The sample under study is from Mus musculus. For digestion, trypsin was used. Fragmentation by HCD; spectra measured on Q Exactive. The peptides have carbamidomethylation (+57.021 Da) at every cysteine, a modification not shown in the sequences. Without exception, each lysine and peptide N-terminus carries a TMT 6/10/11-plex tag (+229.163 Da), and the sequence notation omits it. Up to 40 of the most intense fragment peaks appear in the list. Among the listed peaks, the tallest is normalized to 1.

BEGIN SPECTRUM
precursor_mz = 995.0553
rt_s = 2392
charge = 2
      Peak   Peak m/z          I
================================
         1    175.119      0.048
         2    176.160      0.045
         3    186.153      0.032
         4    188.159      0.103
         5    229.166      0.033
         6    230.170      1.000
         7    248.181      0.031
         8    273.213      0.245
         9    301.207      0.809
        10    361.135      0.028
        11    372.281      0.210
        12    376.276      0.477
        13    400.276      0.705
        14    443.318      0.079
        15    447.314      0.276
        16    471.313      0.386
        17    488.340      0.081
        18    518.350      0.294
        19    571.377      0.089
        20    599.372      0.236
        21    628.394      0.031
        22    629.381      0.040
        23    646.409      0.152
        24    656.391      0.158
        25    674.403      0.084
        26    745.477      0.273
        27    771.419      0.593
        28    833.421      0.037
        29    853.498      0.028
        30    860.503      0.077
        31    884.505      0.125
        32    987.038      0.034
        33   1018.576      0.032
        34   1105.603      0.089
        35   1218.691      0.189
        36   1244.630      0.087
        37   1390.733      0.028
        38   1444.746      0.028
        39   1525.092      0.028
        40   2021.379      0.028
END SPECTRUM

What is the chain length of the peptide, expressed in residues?
It has 16 residues.

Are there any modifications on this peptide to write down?
Yes. To be listed: deamidation on N6.

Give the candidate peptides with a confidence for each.
AVAQGN(deam)LSSADVQAAK
Confidence: 99%
Other contenders: none in contention

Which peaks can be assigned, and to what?
230.17 = intact tag | 301.21 = b1 | 400.28 = b2 | 771.42 = b6 | 376.28 = y1 | 471.31 = b3 | 518.35 = y3 | 447.31 = y2 | 745.48 = y5 | 273.21 = a1 | 599.37 = b4 | 372.28 = a2 | 1218.69 = y10 | 656.39 = b5 | 646.41 = y4 | 884.51 = b7 | 571.38 = a4 | 1105.60 = y9 | 1244.63 = b11 | 443.32 = a3 | 860.50 = y6 | 629.38 = y4-NH3 | 1018.58 = y8 | 628.39 = y4-H2O | 361.14 = internal SSAD | 1390.73 = y12

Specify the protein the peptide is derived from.
Cytochrome b-c1 complex subunit 2, mitochondrial (Uqcrc2, Q9DB77), residues 360 to 375.

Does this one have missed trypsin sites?
No.

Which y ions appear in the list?
y1, y2, y3, y4, y5, y6, y8, y9, y10 and y12.